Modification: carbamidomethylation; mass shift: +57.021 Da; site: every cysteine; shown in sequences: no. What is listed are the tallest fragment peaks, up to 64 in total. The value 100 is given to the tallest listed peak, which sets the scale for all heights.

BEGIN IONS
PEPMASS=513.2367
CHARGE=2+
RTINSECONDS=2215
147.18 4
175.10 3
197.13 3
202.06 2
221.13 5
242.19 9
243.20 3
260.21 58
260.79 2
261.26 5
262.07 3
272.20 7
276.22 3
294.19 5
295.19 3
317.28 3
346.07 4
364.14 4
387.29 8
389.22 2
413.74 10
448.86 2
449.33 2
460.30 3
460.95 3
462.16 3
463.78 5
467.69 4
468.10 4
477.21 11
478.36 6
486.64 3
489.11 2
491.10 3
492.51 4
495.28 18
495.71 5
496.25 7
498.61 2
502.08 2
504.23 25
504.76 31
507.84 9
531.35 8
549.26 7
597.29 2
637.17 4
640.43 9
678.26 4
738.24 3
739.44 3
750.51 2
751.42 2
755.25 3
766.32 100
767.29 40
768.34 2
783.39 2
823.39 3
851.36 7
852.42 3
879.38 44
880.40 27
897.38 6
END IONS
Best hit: [Formyl]-YRECELK (prob. 90%)
Mods: formylation on the N-terminus
Elemental formula: C43H68N12O15S
Calculated monoisotopic mass: 1024.4648 Da
Share of listed intensity explained: 60%
Bonds covered: 5 of 6
Protein: Uncharacterized protein (AB1Y20_012576, A0AB34IJ68)
Taxon: Prymnesium parvum
Peak assignments:
147.18: y1
260.21: y2
389.22: y3
549.26: y4
678.26: y5
477.21: b3
637.17: b4
766.32: b5
879.38: b6
242.19: y2-H2O
531.35: y4-H2O
851.36: a6
504.23: p-H2O(2+)
767.29: b5+i
880.40: b6+i

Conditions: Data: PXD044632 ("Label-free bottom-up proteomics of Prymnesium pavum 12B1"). Sampled organism(s): Prymnesium parvum. Conditions of this sample: strain: 12B1; material: lyophilized cell pellet; extract: tryptic peptides (urea/SDS lysate). Digest: trypsin. Acquisition details: instrument Orbitrap Fusion, fragmentation CID. Fragments were measured at unit resolution, so match them within 0.5 m/z.